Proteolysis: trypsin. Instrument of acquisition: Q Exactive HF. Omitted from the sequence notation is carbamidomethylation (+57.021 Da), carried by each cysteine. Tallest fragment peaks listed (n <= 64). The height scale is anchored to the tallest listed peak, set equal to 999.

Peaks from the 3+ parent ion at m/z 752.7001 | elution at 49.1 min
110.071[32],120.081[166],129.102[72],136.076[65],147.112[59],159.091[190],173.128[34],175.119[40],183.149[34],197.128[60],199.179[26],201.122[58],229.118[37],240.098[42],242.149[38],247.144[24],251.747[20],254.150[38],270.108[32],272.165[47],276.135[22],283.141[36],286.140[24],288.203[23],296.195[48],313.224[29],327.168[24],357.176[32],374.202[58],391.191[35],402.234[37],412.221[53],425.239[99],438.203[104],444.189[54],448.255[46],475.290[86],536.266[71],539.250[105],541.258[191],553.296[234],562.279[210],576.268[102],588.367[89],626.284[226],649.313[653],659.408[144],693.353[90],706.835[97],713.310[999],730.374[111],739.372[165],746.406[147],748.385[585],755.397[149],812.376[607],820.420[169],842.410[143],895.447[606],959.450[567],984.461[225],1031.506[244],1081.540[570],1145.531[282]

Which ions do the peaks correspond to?
147.112 [y1 +K]; 438.203 [y4 +GSM(+15.99)]; 539.250 [y5 +T]; 626.284 [y6 +S]; 713.310 [y7 +S]; 812.376 [y8 +V]; 959.450 [y9 +F]; 1145.531 [y10 +W]; 272.165 [b3 +SAL]; 755.397 [b8]; 129.102 [y1-H2O]; 374.202 [y4-CH4SO]; 562.279 [y6-CH4SO]; 649.313 [y7-CH4SO]; 748.385 [y8-CH4SO]; 895.447 [y9-CH4SO]; 984.461 [y18-NH3^2+]; 254.150 [b3-H2O]; 412.221 [b5-H2O]; 541.258 [b6-H2O]; 197.128 [int(PV)]; 201.122 [int(VE-CO)]; 229.118 [int(VE)]; 242.149 [int(ALG)]; 247.144 [int(FV)]; 296.195 [int(PVV)]; 357.176 [int(VEQ)]; 425.239 [int(EPVV)]; 444.189 [int(EQW)]; 553.296 [int(PVVEQ)]; 120.081 [F immonium]; 159.091 [W immonium]

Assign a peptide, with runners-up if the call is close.
- SALGTEPVVEQWFVSSTGSM(+15.99)K: 0.99

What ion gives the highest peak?
The peak at m/z 713.310 belongs to y7, i.e. the last 7 residues (SSTGSMK), charge 1+.

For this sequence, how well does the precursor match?
Against the calculated m/z of 752.6999, the error is +0.2 ppm.

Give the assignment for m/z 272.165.
At m/z 272.165 the ion is b3, which denotes the first 3 residues (SAL), charge 1+.

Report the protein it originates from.
Glutamine amidotransferase type-2 domain-containing protein (PPAR00522_LOCUS19650, A0A7S0VRE8, Polytomella parva), residues 211 to 231; it is shared, with other genes numbering 2.